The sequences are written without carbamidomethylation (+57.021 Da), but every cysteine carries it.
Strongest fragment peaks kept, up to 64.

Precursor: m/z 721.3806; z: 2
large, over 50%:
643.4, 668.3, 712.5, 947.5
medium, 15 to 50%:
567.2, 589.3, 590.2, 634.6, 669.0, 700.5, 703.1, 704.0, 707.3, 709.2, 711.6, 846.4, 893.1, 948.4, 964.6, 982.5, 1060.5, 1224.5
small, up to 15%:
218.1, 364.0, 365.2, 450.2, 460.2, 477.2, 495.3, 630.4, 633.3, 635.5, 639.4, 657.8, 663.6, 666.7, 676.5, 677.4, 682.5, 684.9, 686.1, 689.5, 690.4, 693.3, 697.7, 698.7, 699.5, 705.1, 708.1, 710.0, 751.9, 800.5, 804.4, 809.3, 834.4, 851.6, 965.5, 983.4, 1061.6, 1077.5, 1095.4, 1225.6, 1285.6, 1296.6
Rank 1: [Formyl]-KPQLTQEELEAK - 80% or K[Formyl]PQLTQEELEAK - 10%
Too few site-determining ions to place the modification firmly.
Source protein: Splicing factor, suppressor of white-apricot homolog (SFSWAP, Q12872)
Protein positions: 638-649
Protein's organism: Homo sapiens
Measured neutral mass: 1440.747 Da
Peak assignments, taking the likeliest candidate:
218.1,y2+
460.2,y4+
477.2,b4-H2O+
495.3,b4+
589.3,y5+
643.4,y11++
707.3,b6-NH3+
708.1,b6-NH3+ iso1
712.5,prec-H2O++
846.4,y7+
947.5,y8+
948.4,y8+ iso1
982.5,b8+
983.4,b8+ iso1
1060.5,y9+
1061.6,y9+ iso1
1077.5,b9-H2O+
1224.5,b10+
1225.6,b10+ iso1
1285.6,y11+

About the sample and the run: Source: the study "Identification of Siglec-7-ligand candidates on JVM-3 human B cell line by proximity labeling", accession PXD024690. Organism: Homo sapiens. Sample conditions: strain: JVM-3; material: cells; treatment: Siglec-7(R124A)-Fc binding-deficient control bait; extract: streptavidin pull-down of proximity-biotinylated proteins. Proteins were proteolysed with trypsin. Fragmentation: CID; instrument: LTQ Orbitrap Elite. Expect fragment mass errors of up to 0.5 m/z.